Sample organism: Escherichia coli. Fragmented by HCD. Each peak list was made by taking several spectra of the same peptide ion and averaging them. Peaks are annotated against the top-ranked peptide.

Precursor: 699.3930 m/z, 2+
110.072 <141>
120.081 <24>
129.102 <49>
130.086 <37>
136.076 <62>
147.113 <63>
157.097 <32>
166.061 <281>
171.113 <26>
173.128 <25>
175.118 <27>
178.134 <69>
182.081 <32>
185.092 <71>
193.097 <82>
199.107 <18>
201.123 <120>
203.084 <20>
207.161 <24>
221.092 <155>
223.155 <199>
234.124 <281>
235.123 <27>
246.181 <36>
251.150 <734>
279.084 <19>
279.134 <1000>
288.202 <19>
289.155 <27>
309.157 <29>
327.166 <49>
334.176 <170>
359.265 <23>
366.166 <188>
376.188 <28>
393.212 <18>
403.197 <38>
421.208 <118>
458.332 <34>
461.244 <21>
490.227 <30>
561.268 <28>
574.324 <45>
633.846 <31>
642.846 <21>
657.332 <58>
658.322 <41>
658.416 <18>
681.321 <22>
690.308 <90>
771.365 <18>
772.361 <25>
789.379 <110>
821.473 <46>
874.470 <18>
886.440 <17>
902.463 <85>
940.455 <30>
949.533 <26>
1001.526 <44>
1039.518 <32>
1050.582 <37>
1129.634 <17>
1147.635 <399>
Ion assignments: 147.113 (y1), 246.181 (y2), 359.265 (y3), 458.332 (y4), 658.416 (y6), 821.473 (y7), 949.533 (y8), 1050.582 (y9), 1147.635 (y10), 574.324 (y10^2+), 642.846 (y11^2+), 251.150 (b2), 940.455 (b8), 1039.518 (b9), 129.102 (y1-H2O), 130.086 (y1-NH3), 1129.634 (y10-H2O), 633.846 (y11-H2O^2+), 223.155 (a2), 309.157 (internal-PTQ-H2O), 327.166 (internal-PTQ), 490.227 (internal-PTQY), 561.268 (internal-PTQYA), 690.308 (internal-PTQYAE), 110.072 (Imm-H), 136.076 (Imm-Y)
ID: LHPTQYAEVLVK
Probability correct: 0.99
Calculated monoisotopic mass: 1396.7715 Da
Matched intensity: 40%
Cleavages seen: 10 of 11
Protein match: Phosphoenolpyruvate carboxykinase (ATP) (pckA, P22259)
Species: Escherichia coli